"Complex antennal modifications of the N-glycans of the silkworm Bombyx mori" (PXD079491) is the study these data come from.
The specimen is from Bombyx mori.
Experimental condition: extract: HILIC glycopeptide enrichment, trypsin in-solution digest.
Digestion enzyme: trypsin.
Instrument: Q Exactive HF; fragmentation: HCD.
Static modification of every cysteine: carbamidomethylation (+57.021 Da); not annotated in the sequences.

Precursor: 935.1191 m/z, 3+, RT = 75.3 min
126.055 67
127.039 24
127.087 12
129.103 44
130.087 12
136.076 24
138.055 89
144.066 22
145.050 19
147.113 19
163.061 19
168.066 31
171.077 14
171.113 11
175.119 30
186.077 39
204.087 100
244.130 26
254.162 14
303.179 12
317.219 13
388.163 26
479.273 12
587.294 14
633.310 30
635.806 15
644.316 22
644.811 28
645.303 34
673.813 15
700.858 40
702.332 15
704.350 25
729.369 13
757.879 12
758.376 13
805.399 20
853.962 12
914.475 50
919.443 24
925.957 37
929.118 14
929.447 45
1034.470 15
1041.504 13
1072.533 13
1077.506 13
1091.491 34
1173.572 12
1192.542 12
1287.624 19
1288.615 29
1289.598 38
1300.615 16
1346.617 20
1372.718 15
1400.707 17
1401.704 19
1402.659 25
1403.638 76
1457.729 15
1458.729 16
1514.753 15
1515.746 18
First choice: RPPQGPPGGGGNTNIGGPTGN[+0.9840]NTAGSWQR
Match probability: 0.95
Could also be: RPPQGPPGGGGNTNIGGPTGNN[+0.9840]TAGSWQR, probability 0.05
Modifications: deamidation on N21 | Calculated mass: 2802.3182 Da | Mass error: +6.2 ppm | Backbone bonds with an ion: 17 of 28 | Source protein: Uncharacterized protein (A0A8R1WHV7) | Protein positions: 1068-1096 | Protein's organism: Bombyx mori | Observed mass: 2802.335 Da
Peak identities (first sequence):
171.113: int IG
175.119: y1
254.162: b2
303.179: y2
479.273: b4
587.294: b13^2
633.310: y5
635.806: b14-NH3^2
644.316: b14^2
644.811: b14^2 isotope
645.303: y12^2
673.813: y13^2
700.858: b15^2
704.350: y6
729.369: b16^2
757.879: b17^2
758.376: b17^2 isotope
805.399: y7
919.443: y8
929.118: precursor-H2O^3
929.447: precursor-NH3^3
1034.470: y9
1041.504: b23-H2O^2
1072.533: b12
1077.506: b24-NH3^2
1091.491: y10
1173.572: b13
1192.542: y11
1287.624: b14
1289.598: y12
1346.617: y13
1372.718: a15
1400.707: b15
1401.704: b15 isotope
1403.638: y14
1457.729: b16
1458.729: b16 isotope
1514.753: b17
1515.746: b17 isotope